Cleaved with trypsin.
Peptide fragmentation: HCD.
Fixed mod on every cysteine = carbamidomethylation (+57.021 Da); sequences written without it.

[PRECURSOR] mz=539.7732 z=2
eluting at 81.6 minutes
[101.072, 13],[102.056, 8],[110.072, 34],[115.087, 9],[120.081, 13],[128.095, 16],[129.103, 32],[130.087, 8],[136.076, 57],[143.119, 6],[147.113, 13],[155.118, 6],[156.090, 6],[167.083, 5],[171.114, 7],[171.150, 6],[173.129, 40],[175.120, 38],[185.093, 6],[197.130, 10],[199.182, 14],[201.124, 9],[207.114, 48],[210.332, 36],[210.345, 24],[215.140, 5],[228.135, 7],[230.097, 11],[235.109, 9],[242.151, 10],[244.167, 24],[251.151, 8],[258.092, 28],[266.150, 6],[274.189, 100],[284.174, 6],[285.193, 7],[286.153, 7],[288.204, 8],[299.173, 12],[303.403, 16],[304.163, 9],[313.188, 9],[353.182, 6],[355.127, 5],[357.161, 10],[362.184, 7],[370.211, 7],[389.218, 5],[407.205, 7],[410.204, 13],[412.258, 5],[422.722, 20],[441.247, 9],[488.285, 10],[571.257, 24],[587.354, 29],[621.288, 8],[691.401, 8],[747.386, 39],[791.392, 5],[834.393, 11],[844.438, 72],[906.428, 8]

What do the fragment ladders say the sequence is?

A neutral mass of 1077.532 Da follows from the precursor at m/z 539.7732 with charge 2+.

The y ladder begins at 19.018 (water plus a proton) and is read from the C-terminus:
y1 175.120: +156.102 = R
y2 274.189: +99.069 = V
y3 389.218: +115.029 = D
y4 488.285: +99.067 = V
y5 587.354: +99.069 = V
y6 747.386: +160.032 = C(+57.02)
y7 844.438: +97.052 = P
From: last y ion; to: whole peptide (MH+); difference: 234.10 = a gap that could be A + Y, or F + S, or H + P

From these steps alone: (234.10 Da)PCVVDVR.

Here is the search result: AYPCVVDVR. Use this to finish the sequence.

AY weighs 234.100, for the gap of 234.10.
Peptide mass: 1077.528 Da (calculated).

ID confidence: 0.99
Peaks accounted for:
m/z 274.189: y2
m/z 844.438: y7
m/z 136.076: Y immonium
m/z 207.114: a2
m/z 747.386: y6
m/z 175.120: y1
m/z 587.354: y5
m/z 258.092: int(PC)
m/z 571.257: int(PCVVD)
m/z 422.722: y7^2
m/z 230.097: int(PC-CO)
m/z 357.161: int(PCV)
m/z 488.285: y4
m/z 304.163: a3
m/z 235.109: b2
m/z 389.218: y3